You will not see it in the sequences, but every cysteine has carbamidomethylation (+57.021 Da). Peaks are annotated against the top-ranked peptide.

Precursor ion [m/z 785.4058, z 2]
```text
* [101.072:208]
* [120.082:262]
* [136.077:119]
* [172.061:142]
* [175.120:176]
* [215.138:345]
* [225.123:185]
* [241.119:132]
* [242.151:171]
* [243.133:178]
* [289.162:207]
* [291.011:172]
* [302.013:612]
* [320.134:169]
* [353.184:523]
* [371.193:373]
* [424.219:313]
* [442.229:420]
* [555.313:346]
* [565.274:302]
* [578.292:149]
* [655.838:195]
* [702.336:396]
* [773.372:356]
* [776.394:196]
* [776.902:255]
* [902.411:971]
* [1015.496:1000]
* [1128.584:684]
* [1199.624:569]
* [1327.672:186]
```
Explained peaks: y1 (175.120); y2 (289.162); y4 (565.274); y5 (702.336); y6 (773.372); y7 (902.411); y8 (1015.496); y9 (1128.584); y10 (1199.624); y11 (1327.672); b2 (243.133); b3 (371.193); b4 (442.229); b5 (555.313); y11-17^2 (655.838); b2-18 (225.123); b3-18 (353.184); b4-18 (424.219); a2 (215.138); precursor-18^2 (776.394); precursor-17^2 (776.902); internal LQ (242.151); Q immonium (101.072); F immonium (120.082)
First choice: ELQALIEAHFENR
Reliability: secure
Chemical formula: C69H108N20O22
Calculated mass: 1568.7947 Da
Mass error: +1.5 ppm
Matched intensity: 86%
Bonds covered: 10 of 12
Protein: Troponin T, cardiac muscle (TNNT2, P45379)
Residues: 111-123
Species: Homo sapiens
Measured neutral mass: 1568.797 Da

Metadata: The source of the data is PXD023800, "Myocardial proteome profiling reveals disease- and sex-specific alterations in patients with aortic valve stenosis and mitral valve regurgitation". In terms of species, the sample is from Homo sapiens. Protease for the digest: trypsin. Fragmentation method: HCD.